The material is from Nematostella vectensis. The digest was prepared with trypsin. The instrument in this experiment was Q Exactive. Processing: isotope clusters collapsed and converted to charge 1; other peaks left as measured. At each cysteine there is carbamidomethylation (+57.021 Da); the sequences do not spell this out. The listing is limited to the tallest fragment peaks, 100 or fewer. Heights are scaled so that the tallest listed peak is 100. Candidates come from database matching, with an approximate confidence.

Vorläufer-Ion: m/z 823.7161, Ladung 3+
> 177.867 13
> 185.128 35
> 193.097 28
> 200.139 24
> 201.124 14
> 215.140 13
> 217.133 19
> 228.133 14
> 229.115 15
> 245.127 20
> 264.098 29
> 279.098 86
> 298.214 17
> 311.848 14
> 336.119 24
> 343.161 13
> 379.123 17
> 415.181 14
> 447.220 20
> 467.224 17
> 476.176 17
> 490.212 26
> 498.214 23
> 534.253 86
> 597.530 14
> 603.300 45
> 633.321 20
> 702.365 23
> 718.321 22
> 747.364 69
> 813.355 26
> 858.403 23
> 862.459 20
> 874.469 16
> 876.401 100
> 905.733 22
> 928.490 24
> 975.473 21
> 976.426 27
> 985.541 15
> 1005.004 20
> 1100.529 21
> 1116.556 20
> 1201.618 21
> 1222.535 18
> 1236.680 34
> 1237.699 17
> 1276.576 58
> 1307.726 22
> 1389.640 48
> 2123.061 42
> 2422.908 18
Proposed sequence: [+43.0058]-GYDPFMNLVLDDAVENVSGNEK (fairly high, 85%); or something unlisted (very low, 15%)
Modified residues: carbamylation on the N-terminus; Elemental formula: C106H161N27O39S; Theoretical neutral mass: 2468.1166 Da; Share of listed intensity explained: 44%; Source protein: Small nuclear ribonucleoprotein G (NEMVEDRAFT_v1g238540, A7RII4); Residues: 33-54; Species: Nematostella vectensis; Precursor neutral mass: 2468.126 Da
Labelled peaks:
mz,ion
876.401,y8
534.253,y5
747.364,y7
1276.576,y12
1389.640,y13
603.300,int PFMNL
264.098,b2
490.212,int PFMN
702.365,int PFMNLV
858.403,y8-H2O
975.473,y9
447.220,y4
633.321,y6
476.176,b4
379.123,b3
415.181,int LDDA
343.161,int VEN